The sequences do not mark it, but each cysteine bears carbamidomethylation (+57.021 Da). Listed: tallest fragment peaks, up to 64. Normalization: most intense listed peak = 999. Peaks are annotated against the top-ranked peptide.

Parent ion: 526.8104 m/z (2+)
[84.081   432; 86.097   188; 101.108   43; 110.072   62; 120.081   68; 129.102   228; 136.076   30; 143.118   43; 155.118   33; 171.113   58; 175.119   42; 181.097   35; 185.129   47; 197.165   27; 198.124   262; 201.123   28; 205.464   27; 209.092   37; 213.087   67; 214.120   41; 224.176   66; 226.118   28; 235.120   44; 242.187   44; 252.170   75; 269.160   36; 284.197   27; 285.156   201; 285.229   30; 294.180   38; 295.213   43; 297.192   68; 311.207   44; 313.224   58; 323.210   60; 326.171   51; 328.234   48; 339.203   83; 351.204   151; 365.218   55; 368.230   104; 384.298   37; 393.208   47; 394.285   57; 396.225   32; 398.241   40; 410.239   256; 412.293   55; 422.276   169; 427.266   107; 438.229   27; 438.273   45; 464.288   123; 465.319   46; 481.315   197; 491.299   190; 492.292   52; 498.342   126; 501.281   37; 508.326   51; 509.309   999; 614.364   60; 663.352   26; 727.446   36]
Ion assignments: 86.097 (immonium L/I) | 175.119 (y1) | 213.087 (b2) | 326.171 (b3) | 501.281 (y5) | 614.364 (y6) | 727.446 (y7)
Rank 1: PDIIIATPGR
Probability correct: 0.65

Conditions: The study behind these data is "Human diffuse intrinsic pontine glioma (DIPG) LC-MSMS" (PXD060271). The sample originates from Homo sapiens. Sample details: material: cells; extract: anti-Flag immunoprecipitation. Enzyme: trypsin. Fragmentation was carried out by HCD, with Q Exactive HF as the instrument.